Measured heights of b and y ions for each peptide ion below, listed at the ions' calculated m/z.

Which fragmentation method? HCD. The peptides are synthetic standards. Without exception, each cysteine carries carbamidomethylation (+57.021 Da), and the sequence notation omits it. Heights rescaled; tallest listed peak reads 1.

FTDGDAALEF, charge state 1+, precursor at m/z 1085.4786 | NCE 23
(249.123, 0.017) "b2"
(295.129, 0.025) "y2"
(364.150, 0.018) "b3"
(408.213, 0.027) "y3"
(421.172, 0.010) "b4"
(479.250, 0.026) "y4"
(536.199, 0.180) "b5"
(550.287, 0.058) "y5"
(607.236, 0.239) "b6"
(678.273, 0.722) "b7"
(722.336, 0.029) "y7"
(791.357, 0.922) "b8"
(837.362, 0.060) "y8"
(920.400, 1.000) "b9"
(938.410, 0.030) "y9"

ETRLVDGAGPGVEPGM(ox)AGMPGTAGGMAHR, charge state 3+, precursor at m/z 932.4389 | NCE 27
(175.119, 0.162) "y1"
(312.178, 0.037) "y2"
(383.215, 0.034) "y3"
(477.732, 0.286) "y10²⁺"
(527.270, 0.062) "b11²⁺"
(543.253, 0.035) "y11²⁺"
(571.277, 0.040) "y5"
(628.298, 0.096) "y6"
(699.336, 0.070) "y7"
(714.378, 0.163) "b6"
(757.837, 0.420) "y16²⁺"
(791.880, 0.042) "b16²⁺"
(842.437, 0.123) "b8"
(857.405, 0.113) "y9"
(899.458, 0.151) "b9"
(954.457, 1.000) "y10"
(1053.532, 0.114) "b11"
(1085.498, 0.061) "y11"
(1142.519, 0.143) "y12"
(1152.601, 0.101) "b12"
(1213.557, 0.096) "y13"
(1281.643, 0.530) "b13"
(1514.666, 0.114) "y16"

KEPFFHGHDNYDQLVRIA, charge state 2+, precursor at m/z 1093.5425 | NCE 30
(258.145, 0.017) "b2"
(355.198, 0.007) "b3"
(359.240, 0.038) "y3"
(458.309, 0.021) "y4"
(502.266, 0.022) "b4"
(571.393, 0.018) "y5"
(649.334, 0.051) "b5"
(672.339, 0.009) "y11²⁺"
(699.451, 0.197) "y6"
(700.849, 0.015) "y12²⁺"
(769.379, 0.109) "y13²⁺"
(786.393, 0.103) "b6"
(808.350, 0.009) "b13²⁺"
(814.478, 0.021) "y7"
(842.913, 0.082) "y14²⁺"
(843.415, 0.071) "b7"
(864.892, 0.016) "b14²⁺"
(914.426, 0.010) "b15²⁺"
(916.447, 0.029) "y15²⁺"
(964.974, 1.000) "y16²⁺"
(977.541, 0.014) "y8"
(980.474, 0.026) "b8"
(992.477, 0.048) "b16²⁺"
(1029.495, 0.056) "y17²⁺"
(1049.019, 0.032) "b17²⁺"
(1091.584, 0.124) "y9"
(1095.501, 0.046) "b9"
(1206.611, 0.048) "y10"
(1209.544, 0.008) "b10"
(1343.670, 0.040) "y11"
(1400.692, 0.094) "y12"
(1487.634, 0.016) "b12"
(1537.751, 0.026) "y13"

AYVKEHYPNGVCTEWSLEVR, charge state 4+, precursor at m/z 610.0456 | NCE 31
(175.119, 0.151) "y1"
(235.108, 0.341) "b2"
(258.661, 0.027) "y4²⁺"
(274.187, 0.320) "y2"
(302.177, 0.027) "y5²⁺"
(330.168, 0.034) "b8³⁺"
(334.176, 0.037) "b3"
(395.216, 0.028) "y6²⁺"
(403.230, 0.303) "y3"
(516.314, 0.370) "y4"
(580.280, 0.283) "b10²⁺"
(591.314, 0.032) "b5"
(603.346, 1.000) "y5"
(629.814, 0.181) "b11²⁺"
(709.830, 0.106) "b12²⁺"
(728.373, 0.092) "b6"
(760.354, 0.037) "b13²⁺"
(789.425, 0.940) "y6"
(824.875, 0.110) "b14²⁺"
(891.436, 0.185) "b7"
(918.468, 0.040) "y7"
(1258.621, 0.074) "b11"

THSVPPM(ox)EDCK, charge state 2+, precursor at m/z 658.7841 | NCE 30
(239.114, 0.635) "b2"
(307.143, 0.089) "y2"
(326.146, 0.235) "b3"
(425.214, 0.173) "b4"
(608.260, 0.129) "y10²⁺"
(795.301, 0.040) "y6"
(892.354, 1.000) "y7"
(991.422, 0.155) "y8"
(1078.454, 0.285) "y9"

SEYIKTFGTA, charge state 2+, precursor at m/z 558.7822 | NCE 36
(191.103, 0.194) "y2"
(217.082, 1.000) "b2"
(248.124, 0.067) "y3"
(380.145, 0.338) "b3"
(395.193, 0.046) "y4"
(493.229, 0.039) "b4"
(496.240, 0.076) "y5"
(624.335, 0.496) "y6"
(722.372, 0.044) "b6"
(737.419, 0.203) "y7"
(900.483, 0.128) "y8"
(926.462, 0.037) "b8"

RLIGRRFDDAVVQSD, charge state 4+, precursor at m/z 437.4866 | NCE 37
(134.045, 0.354) "y1"
(221.077, 0.205) "y2"
(270.192, 0.010) "b2"
(338.870, 0.188) "b8³⁺"
(376.754, 0.032) "b6²⁺"
(377.212, 1.000) "b9³⁺"
(400.891, 0.407) "b10³⁺"
(433.914, 0.208) "b11³⁺"
(450.288, 0.011) "b7²⁺"
(466.937, 0.029) "b12³⁺"
(507.801, 0.118) "b8²⁺"
(565.315, 0.182) "b9²⁺"
(600.833, 0.307) "b10²⁺"
(650.368, 0.193) "b11²⁺"
(699.902, 0.031) "b12²⁺"

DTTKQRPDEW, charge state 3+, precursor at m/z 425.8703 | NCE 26
(205.097, 0.423) "y1"
(217.082, 0.208) "b2"
(318.130, 0.018) "b3"
(365.696, 0.117) "b6²⁺"
(414.222, 0.245) "b7²⁺"
(471.736, 0.778) "b8²⁺"
(479.741, 0.034) "y7²⁺"
(530.265, 0.241) "y8²⁺"
(536.257, 1.000) "b9²⁺"
(546.219, 0.022) "y4"
(574.283, 0.157) "b5"
(580.788, 0.066) "y9²⁺"
(730.384, 0.036) "b6"
(830.379, 0.060) "y6"

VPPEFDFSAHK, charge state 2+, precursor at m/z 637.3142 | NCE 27
(197.128, 0.195) "b2"
(284.172, 0.010) "y2"
(423.224, 0.008) "b4"
(442.241, 0.004) "y4"
(490.727, 0.002) "y8²⁺"
(539.254, 0.137) "y9²⁺"
(570.292, 0.004) "b5"
(587.780, 1.000) "y10²⁺"
(589.309, 0.022) "y5"
(704.336, 0.016) "y6"
(851.405, 0.034) "y7"
(980.447, 0.022) "y8"
(990.457, 0.004) "b9"
(1077.500, 0.515) "y9"
(1127.516, 0.004) "b10"
(1174.553, 0.016) "y10"

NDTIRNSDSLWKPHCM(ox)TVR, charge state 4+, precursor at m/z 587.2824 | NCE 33
(175.119, 0.296) "y1"
(230.077, 0.303) "b2"
(274.187, 0.040) "y2"
(331.125, 0.052) "b3"
(341.654, 0.098) "y5²⁺"
(375.235, 0.325) "y3"
(410.184, 0.191) "y6²⁺"
(410.867, 0.125) "y9³⁺"
(448.562, 0.032) "y10³⁺"
(458.710, 1.000) "b8²⁺"
(458.710, 1.000) "y7²⁺"
(477.572, 0.140) "b12³⁺"
(477.573, 0.140) "y11³⁺"
(522.270, 0.074) "y4"
(522.758, 0.339) "y8²⁺"
(600.310, 0.042) "b5"
(615.797, 0.412) "y9²⁺"
(634.974, 0.099) "y15³⁺"
(672.339, 0.114) "y10²⁺"
(672.668, 0.175) "y16³⁺"
(682.301, 0.178) "y5"
(706.351, 0.237) "y17³⁺"
(714.353, 0.100) "b6"
(715.855, 0.208) "b12²⁺"
(715.855, 0.208) "y11²⁺"
(744.693, 0.154) "y18³⁺"
(819.360, 0.105) "y6"
(916.412, 0.974) "b8"
(916.413, 0.974) "y7"
(986.444, 0.082) "b16²⁺"
(1003.444, 0.093) "b9"
(1044.508, 0.045) "y8"

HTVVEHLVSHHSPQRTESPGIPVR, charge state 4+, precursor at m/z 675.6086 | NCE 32
(175.119, 0.330) "y1"
(239.114, 0.409) "b2"
(352.180, 0.195) "b6²⁺"
(408.722, 0.183) "b7²⁺"
(520.946, 0.166) "y14³⁺"
(566.293, 0.195) "b5"
(566.633, 0.132) "y15³⁺"
(595.643, 0.237) "y16³⁺"
(668.870, 0.162) "y12²⁺"
(712.047, 0.219) "y19³⁺"
(712.386, 1.000) "y13²⁺"
(720.363, 0.136) "b19³⁺"
(755.061, 0.219) "y20³⁺"
(780.916, 0.906) "y14²⁺"
(788.084, 0.277) "y21³⁺"
(821.107, 0.684) "y22³⁺"
(849.445, 0.443) "y15²⁺"
(854.789, 0.601) "y23³⁺"
(892.961, 0.836) "y16²⁺"
(942.495, 0.607) "y17²⁺"
(999.037, 0.260) "y18²⁺"
(1139.596, 0.143) "b10"

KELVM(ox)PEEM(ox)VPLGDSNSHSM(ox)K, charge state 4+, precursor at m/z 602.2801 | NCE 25
(147.113, 0.014) "y1"
(258.145, 0.007) "b2"
(294.148, 0.007) "y2"
(309.170, 0.049) "b5²⁺"
(371.229, 0.020) "b3"
(381.180, 0.016) "y3"
(396.849, 0.252) "y11³⁺"
(422.218, 0.023) "b7²⁺"
(429.871, 0.016) "y12³⁺"
(470.297, 0.100) "b4"
(486.739, 0.038) "b8²⁺"
(489.701, 0.057) "y9²⁺"
(546.243, 0.035) "y10²⁺"
(560.257, 0.168) "b9²⁺"
(594.769, 1.000) "y11²⁺"
(597.263, 0.120) "y16³⁺"
(605.271, 0.011) "y5"
(609.791, 0.050) "b10²⁺"
(617.333, 0.215) "b5"
(644.304, 0.075) "y12²⁺"
(646.274, 0.025) "y17³⁺"
(717.821, 0.052) "y13²⁺"
(782.343, 0.085) "y14²⁺"
(806.346, 0.015) "y7"
(843.428, 0.041) "b7"
(846.864, 0.012) "y15²⁺"
(895.390, 0.048) "y16²⁺"
(972.471, 0.062) "b8"
(978.395, 0.057) "y9"
(1091.479, 0.015) "y10"
(1119.506, 0.085) "b9"
(1188.531, 0.038) "y11"
(1218.574, 0.063) "b10"

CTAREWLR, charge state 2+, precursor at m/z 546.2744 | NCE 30
(175.119, 1.000) "y1"
(262.086, 0.117) "b2"
(288.203, 0.130) "y2"
(402.677, 0.113) "b6²⁺"
(415.735, 0.040) "y6²⁺"
(466.259, 0.024) "y7²⁺"
(474.282, 0.288) "y3"
(489.224, 0.081) "b4"
(603.325, 0.176) "y4"
(618.266, 0.250) "b5"
(804.346, 0.316) "b6"
(917.430, 0.608) "b7"